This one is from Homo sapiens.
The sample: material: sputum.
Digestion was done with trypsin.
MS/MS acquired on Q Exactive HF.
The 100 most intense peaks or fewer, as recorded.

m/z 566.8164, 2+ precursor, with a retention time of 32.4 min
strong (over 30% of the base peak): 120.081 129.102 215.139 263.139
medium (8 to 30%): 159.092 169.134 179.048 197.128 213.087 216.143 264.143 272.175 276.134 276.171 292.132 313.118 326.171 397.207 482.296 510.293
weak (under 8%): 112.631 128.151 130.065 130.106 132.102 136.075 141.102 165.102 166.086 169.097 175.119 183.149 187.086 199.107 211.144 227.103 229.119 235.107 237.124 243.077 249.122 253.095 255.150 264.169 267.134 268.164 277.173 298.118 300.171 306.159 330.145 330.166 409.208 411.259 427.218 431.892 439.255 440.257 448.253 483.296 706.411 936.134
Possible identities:
1. APLDIPVPDPV | 99%
PTMs: none
Monoisotopic mass: 1131.6176 Da
Intensity explained: 38%
Bond coverage: 6 of 10
Source protein: Proteasome activator complex subunit 1 (PSME1, Q06323)
Species: Homo sapiens
Residues whose order the peaks leave open: A1-P2, L3-D4, P6-V7, P10-V11
Annotation: 215.14 (y2); 397.21 (b4); 326.17 (internal PLD); 482.30 (a5); 510.29 (b5); 197.13 (y2-H2O); 216.14 (y2 isotope); 427.22 (y4); 439.26 (internal PLDI); 169.10 (b2); 706.41 (b7); 409.21 (y4-H2O); 330.17 (y3); 483.30 (a5 isotope); 141.10 (a2); 440.26 (internal PLDI isotope); 264.17 (b3-H2O)